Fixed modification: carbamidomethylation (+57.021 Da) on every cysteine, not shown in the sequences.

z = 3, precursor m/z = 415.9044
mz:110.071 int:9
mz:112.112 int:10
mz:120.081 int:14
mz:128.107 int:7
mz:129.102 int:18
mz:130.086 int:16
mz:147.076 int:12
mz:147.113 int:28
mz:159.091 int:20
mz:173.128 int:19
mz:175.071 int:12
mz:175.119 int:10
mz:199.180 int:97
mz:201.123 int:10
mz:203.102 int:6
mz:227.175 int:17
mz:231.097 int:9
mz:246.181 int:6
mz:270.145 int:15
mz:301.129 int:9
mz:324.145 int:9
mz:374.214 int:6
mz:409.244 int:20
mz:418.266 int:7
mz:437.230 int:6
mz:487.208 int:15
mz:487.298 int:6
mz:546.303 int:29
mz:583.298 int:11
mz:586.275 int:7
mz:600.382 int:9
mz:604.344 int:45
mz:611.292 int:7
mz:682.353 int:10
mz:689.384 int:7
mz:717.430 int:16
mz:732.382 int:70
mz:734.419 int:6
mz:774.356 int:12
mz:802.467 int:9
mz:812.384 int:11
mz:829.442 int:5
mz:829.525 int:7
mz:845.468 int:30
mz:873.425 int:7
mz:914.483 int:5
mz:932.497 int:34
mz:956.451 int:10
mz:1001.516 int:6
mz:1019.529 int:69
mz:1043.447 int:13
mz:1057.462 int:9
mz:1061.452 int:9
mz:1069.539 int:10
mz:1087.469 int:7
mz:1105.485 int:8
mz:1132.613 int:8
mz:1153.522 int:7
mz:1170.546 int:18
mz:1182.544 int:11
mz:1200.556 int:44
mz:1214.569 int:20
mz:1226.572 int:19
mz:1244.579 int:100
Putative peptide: IISSIWHYVK
Confidence: very high
Calculated monoisotopic mass: 1244.6917 Da
Mass error: -0.3 ppm
Bonds covered: 9 of 9
Observed mass: 1244.691 Da
Residues the ladder does not order: none
Marked peaks: immonium H 110.07, y1-H2O+ 129.10, y1-NH3+ 130.09, int SS-CO 147.08, y1+ 147.11, immonium W 159.09, int IS-CO 173.13, int SS 175.07, a2+ 199.18, int IS 201.12, b2+ 227.18, y2+ 246.18, int HY 301.13, int WH 324.15, y3+ 409.24, int IWH 437.23, int WHY 487.21, y4+ 546.30, int WHYV 586.28, y5+ 732.38, y6+ 845.47, y7-H2O+ 914.48, y7+ 932.50, y8-H2O+ 1001.52, y8+ 1019.53, y9+ 1132.61

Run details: Organism(s): Nicotiana benthamiana. Experimental condition: material: leaf nuclear fractions and isolated Cajal bodies; extract: fluorescence-activated sorted nuclei and particles, crosslink reversed; method: label-free, Orbitrap Exploris 480, top20 HCD; pooled peak list. The proteins were cleaved with trypsin. Fragment m/z values are singly charged equivalents where a charge could be assigned, and as recorded otherwise.